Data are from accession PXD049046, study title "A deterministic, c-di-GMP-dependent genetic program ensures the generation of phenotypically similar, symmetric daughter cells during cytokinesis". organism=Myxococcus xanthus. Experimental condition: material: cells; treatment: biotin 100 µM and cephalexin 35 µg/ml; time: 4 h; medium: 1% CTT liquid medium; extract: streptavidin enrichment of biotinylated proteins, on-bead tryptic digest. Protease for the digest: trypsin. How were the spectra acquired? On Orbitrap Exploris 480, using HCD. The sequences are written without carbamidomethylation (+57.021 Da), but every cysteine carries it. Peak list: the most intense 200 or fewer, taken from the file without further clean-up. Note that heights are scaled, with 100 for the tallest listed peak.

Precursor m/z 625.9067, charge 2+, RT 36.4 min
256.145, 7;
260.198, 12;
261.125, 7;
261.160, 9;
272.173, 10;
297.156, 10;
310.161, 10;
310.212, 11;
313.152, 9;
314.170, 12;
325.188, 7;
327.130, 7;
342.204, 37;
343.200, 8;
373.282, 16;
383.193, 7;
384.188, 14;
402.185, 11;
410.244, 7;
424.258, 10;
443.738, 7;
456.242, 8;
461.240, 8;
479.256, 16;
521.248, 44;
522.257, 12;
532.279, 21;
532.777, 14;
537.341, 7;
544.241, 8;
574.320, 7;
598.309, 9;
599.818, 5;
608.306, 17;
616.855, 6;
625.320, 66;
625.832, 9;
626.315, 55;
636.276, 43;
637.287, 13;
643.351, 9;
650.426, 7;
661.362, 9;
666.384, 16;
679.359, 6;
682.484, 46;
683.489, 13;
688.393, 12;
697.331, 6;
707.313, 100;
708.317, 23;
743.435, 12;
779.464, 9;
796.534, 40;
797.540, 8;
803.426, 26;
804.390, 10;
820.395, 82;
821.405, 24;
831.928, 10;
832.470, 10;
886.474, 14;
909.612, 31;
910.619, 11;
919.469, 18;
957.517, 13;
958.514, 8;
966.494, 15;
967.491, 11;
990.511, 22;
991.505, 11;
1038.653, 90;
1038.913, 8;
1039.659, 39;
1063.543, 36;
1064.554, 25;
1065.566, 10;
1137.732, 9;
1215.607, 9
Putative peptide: LVEINPLVILK (prob. 0.99)
PTMs: none
Chemical formula: C60H107N13O15
Calculated monoisotopic mass: 1249.8010 Da
Share of listed intensity explained: 28%
Protein: Succinate--CoA ligase [ADP-forming] subunit beta (sucC, Q1D6I9)
Neutral mass: 1249.799 Da
Stretches of unproven order: L10-K11
Interpreted peaks:
y2: 260.198
PLV internal: 310.212
INP internal: 325.188
b3: 342.204
y3: 373.282
NPLV internal: 424.258
b6: 666.384
y6: 682.484
y6 13C: 683.489
b7: 779.464
y7: 796.534
y7 13C: 797.540
y8: 909.612
y8 13C: 910.619
y9: 1038.653
y9 13C: 1039.659
y10: 1137.732